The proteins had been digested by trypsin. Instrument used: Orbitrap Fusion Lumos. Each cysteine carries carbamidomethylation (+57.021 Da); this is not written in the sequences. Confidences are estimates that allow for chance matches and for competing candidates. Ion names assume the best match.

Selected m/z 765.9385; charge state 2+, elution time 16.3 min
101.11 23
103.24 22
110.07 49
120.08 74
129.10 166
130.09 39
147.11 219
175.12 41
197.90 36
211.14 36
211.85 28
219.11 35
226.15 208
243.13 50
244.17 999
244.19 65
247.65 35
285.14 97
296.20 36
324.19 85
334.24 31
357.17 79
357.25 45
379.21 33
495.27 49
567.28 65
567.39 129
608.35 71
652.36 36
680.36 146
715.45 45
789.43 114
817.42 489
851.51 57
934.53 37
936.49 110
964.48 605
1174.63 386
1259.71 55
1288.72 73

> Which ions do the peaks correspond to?
* 101.11 = immonium K
* 110.07 = immonium H
* 120.08 = immonium F
* 129.10 = y1-H2O
* 130.09 = y1-NH3
* 147.11 = y1
* 211.14 = PL internal
* 226.15 = y2-H2O
* 243.13 = LE internal
* 244.17 = y2
* 285.14 = HF internal
* 296.20 = a3
* 324.19 = b3
* 357.17 = LEN internal
* 357.25 = y3
* 495.27 = IHFP internal
* 567.28 = b5
* 567.39 = y5
* 652.36 = a6
* 680.36 = b6
* 789.43 = a7
* 817.42 = b7
* 851.51 = y7
* 936.49 = a8
* 964.48 = b8
* 1174.63 = b10

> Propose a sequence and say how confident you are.
#1 (-17.03)-QVLENIHFPLIPK, 0.99

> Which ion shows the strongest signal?
m/z 244.17 is assigned as y2, that is, the last 2 residues (PK), charge 1+.